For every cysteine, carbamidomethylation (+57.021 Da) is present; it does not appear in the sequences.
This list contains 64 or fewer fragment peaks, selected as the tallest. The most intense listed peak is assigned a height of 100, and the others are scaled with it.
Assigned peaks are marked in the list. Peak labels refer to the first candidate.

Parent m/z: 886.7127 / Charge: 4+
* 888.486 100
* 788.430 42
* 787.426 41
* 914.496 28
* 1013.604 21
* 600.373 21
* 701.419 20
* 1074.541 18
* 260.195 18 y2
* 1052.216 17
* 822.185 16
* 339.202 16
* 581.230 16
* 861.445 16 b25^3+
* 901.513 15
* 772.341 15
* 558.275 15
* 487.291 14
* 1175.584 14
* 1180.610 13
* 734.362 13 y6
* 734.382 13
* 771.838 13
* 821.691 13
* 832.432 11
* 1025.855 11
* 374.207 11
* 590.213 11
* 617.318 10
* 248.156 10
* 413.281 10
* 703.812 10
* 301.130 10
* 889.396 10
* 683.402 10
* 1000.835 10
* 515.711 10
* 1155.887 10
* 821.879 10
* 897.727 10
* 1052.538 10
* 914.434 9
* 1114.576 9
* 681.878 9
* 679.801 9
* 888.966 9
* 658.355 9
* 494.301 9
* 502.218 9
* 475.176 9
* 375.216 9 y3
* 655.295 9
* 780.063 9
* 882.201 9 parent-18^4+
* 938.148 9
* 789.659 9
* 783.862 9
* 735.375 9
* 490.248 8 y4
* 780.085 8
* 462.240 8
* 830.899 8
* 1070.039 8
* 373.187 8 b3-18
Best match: FDKPGFTALAHPSSLTIGTTHGVFVLDPFDDLK
Conf.: toss-up, 60%
Could also be: none close
Precursor neutral mass: 3542.822 Da

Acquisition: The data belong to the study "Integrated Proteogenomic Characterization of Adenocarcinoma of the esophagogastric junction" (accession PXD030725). The analysed material came from Homo sapiens. Recorded for this sample: material: esophagogastric junction tissue. The digesting enzyme was trypsin. The instrument used was autoflex.